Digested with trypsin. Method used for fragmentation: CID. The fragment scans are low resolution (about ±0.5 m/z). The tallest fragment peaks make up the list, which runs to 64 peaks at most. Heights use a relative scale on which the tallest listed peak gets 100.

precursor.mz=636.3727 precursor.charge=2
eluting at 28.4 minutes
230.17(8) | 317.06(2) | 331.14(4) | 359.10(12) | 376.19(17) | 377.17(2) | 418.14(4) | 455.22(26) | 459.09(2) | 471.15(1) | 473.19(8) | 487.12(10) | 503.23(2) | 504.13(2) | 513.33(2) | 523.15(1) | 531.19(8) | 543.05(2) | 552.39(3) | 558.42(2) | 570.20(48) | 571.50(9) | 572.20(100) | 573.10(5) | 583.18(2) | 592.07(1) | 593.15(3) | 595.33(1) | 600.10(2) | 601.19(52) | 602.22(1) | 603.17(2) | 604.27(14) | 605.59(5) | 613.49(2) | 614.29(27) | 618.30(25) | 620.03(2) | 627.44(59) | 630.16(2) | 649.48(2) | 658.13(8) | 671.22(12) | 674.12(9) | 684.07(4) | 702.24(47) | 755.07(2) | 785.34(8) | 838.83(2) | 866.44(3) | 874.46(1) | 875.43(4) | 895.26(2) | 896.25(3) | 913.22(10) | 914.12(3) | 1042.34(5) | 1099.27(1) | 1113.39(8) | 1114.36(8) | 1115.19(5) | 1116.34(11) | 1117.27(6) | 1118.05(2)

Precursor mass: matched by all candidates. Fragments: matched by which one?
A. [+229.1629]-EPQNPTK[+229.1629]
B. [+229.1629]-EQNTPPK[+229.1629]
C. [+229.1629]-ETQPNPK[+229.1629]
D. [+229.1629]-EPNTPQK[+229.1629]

[+229.1629]-EQNTPPK[+229.1629], choice B.

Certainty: very high
Peak identities: 627.44 is p-H2O(2+), 601.19 is b3, 570.20 is y3, 702.24 is b4, 455.22 is y2-H2O, 376.19 is y1, 671.22 is y4, 359.10 is b1, 913.22 is y6, 487.12 is b2, 473.19 is y2, 785.34 is y5, 331.14 is a1, 896.25 is b6, 914.12 is y6+i, 583.18 is b3-H2O, 377.17 is y1+i, 602.22 is b3+i